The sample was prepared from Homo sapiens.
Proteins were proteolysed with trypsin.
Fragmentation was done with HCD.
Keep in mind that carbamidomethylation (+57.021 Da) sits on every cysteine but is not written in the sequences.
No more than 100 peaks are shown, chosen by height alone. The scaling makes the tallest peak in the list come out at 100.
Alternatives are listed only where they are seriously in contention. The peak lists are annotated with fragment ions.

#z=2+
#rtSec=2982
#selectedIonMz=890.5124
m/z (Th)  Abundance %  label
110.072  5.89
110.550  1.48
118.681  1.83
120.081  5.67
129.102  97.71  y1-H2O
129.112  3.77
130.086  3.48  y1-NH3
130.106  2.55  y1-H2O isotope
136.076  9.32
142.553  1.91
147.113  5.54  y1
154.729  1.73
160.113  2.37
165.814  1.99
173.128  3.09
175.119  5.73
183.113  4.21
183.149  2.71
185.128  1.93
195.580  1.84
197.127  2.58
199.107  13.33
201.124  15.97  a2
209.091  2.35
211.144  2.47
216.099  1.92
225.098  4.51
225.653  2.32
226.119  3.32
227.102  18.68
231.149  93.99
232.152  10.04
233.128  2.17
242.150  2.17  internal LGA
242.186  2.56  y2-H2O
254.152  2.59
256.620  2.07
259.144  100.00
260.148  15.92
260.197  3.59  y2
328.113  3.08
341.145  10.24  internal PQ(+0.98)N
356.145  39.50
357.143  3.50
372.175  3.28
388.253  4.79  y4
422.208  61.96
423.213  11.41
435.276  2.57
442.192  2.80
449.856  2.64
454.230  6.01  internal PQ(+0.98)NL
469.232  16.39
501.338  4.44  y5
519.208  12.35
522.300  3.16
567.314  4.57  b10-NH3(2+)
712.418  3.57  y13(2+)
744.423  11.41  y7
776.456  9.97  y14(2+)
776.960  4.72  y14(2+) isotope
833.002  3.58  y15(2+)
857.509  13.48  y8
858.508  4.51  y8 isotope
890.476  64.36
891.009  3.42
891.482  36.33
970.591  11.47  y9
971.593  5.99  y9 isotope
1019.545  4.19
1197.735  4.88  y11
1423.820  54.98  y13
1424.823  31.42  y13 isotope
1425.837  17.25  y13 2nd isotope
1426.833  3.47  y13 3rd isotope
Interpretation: DLKPQ(+0.98)NLLINELGAIK
Match probability: 90%
Could also be: DLKPQN(+0.98)LLINELGAIK (prob. 10%)
Chemical formula: C80H138N20O25; Calculated mass: 1779.0142 Da; Bond coverage: 11 of 15; Neutral mass: 1779.010 Da; Residues the ladder does not order: P4-Q5, N6-L7, N10-E11, G13-A14